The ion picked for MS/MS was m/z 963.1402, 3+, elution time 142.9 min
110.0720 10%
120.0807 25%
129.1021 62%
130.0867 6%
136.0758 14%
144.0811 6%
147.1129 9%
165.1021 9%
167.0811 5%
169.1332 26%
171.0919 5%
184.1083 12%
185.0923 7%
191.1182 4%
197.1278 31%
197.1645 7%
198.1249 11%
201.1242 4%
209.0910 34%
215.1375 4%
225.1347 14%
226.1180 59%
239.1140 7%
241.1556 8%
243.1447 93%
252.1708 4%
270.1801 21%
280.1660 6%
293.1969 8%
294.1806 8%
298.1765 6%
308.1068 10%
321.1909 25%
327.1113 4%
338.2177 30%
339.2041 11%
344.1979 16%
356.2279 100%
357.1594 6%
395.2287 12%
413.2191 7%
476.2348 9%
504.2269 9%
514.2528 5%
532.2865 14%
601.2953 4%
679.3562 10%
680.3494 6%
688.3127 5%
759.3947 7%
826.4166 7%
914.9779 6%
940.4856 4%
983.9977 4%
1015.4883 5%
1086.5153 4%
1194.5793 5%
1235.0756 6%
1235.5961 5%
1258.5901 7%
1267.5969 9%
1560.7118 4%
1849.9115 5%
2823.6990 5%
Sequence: NKIPVFC(cam)PSLTDGSIGDM(ox)LFFHTFK
ID confidence: strong
PTMs: carbamidomethylation on C7 and oxidation on M18; Molecular formula: C133H199N31O37S2; Error: -3.4 ppm; Intensity explained: 69%; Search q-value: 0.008; From protein: Deoxyhypusine synthase (DASC09_044110, A0AAV5QRB1); Position in protein: 242-266; Neutral mass: 2886.399 Da; Order not shown by the fragments: N1-K2, P4-I15, G16-L19
Annotated peaks:
mz,ion
147.1129,y1
294.1806,y2
395.2287,y3
532.2865,y4
679.3562,y5
826.4166,y6
1258.5901,y10
243.1447,b2
356.2279,b3
129.1021,y1-18
130.0867,y1-17
225.1347,b2-18
226.1180,b2-17
338.2177,b3-18
339.2041,b3-17
167.0811,internal PS-18
169.1332,internal PV-28
185.0923,internal PS
197.1278,internal PV
201.1242,internal SL
215.1375,internal LT
239.1140,internal HT
280.1660,internal PSL-18
298.1765,internal PSL
308.1068,internal FC(cam)
344.1979,internal PVF
504.2269,internal PVFC(cam)
514.2528,internal PSLTD
688.3127,internal PVFC(cam)PS
110.0720,immonium H
120.0807,immonium F

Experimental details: Sample source (organism): Saccharomycopsis capsularis. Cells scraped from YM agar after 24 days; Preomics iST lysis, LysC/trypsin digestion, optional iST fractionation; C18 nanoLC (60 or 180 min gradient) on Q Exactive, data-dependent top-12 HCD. Cleaved with trypsin. Fragmentation: HCD; instrument: Q Exactive.